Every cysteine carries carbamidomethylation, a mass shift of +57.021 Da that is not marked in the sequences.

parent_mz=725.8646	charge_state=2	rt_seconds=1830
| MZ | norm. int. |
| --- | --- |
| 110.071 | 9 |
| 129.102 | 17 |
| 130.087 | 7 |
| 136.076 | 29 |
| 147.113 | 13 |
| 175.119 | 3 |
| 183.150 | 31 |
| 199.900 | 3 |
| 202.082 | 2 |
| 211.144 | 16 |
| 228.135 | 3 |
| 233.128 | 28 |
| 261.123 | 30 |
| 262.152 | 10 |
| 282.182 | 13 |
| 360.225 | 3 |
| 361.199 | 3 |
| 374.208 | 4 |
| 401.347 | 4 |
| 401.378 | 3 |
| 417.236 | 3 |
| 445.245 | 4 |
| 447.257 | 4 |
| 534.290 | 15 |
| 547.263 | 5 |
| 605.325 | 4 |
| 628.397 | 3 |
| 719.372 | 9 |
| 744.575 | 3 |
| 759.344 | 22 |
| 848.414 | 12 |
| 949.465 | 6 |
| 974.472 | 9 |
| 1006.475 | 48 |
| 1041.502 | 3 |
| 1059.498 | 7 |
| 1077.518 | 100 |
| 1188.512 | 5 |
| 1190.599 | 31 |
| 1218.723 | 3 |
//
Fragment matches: 147.113 y1 | 360.225 y3 | 447.257 y4 | 534.290 y5 | 605.325 y6 | 719.372 y7 | 848.414 y8 | 949.465 y9 | 1006.475 y10 | 1077.518 y11 | 1190.599 y12 | 261.123 b2 | 374.208 b3 | 445.245 b4 | 129.102 y1-H2O | 130.087 y1-NH3 | 1059.498 y11-H2O | 1188.512 b12-NH3 | 233.128 a2 | 183.150 int. PI-CO | 202.082 int. SN | 211.144 int. PI | 282.182 int. PIA | 136.076 imm. Y
Proposed peptides: {"YPIAGTENASSNVK": "firm"}
Calculated monoisotopic mass: 1449.7100 Da
Explained intensity: 83%
Neutral mass: 1449.715 Da
Stretches of unproven order: Y1-P2, N12-V13

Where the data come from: Sample species: Schistosoma mansoni. Recorded for this sample: material: esophageal fragment; time: adult, 45 days after mouse infection. enzyme=trypsin.